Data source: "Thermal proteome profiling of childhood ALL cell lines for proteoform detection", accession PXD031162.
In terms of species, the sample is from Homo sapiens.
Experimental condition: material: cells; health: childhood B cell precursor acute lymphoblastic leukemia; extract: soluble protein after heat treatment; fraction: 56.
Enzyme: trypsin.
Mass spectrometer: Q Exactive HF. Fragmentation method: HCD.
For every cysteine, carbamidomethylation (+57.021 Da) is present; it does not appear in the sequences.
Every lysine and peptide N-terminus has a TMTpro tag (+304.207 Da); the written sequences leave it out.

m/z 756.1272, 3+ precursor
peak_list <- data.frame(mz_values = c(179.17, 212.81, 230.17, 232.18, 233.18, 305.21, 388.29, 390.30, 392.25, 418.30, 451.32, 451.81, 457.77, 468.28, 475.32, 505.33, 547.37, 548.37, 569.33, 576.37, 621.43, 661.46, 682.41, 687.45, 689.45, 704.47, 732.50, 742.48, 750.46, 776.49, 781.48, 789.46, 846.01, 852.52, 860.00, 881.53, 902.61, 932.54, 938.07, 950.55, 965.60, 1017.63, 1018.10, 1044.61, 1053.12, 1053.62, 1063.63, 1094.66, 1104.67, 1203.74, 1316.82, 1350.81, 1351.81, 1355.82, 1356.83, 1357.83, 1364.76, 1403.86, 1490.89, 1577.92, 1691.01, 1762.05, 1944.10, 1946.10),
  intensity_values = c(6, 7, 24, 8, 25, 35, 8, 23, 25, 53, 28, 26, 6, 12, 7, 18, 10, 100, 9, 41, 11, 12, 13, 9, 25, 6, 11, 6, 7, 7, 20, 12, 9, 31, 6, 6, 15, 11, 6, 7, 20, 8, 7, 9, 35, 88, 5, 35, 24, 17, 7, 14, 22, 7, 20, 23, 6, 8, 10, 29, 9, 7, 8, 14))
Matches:
1. SLAISSSLVSDVVRPK (99%)
Mods: only the fixed ones; Molecular formula: C88[13C]14H178N22[15N]4O30; Calculated monoisotopic mass: 2265.3553 Da; Matched intensity: 47%; Backbone bonds with an ion: 13 of 15; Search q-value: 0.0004; Species: Homo sapiens; Neutral mass: 2265.360 Da
Matched peaks: 305.21 is whole tag, 392.25 is b1, 451.32 is y1, 451.81 is y5++, 505.33 is b2, 548.37 is y2, 576.37 is b3, 661.46 is a4, 687.45 is y3-NH3, 689.45 is b4, 704.47 is y3, 750.46 is parent-NH3+++, 776.49 is b5, 789.46 is y12++, 846.01 is y13++, 860.00 is b14++, 881.53 is y14++, 902.61 is y5, 932.54 is b7-H2O, 938.07 is y15++, 950.55 is b7, 1063.63 is b8, 1104.67 is y7, 1203.74 is y8, 1316.82 is y9, 1364.76 is b11, 1403.86 is y10, 1490.89 is y11, 1577.92 is y12, 1691.01 is y13, 1762.05 is y14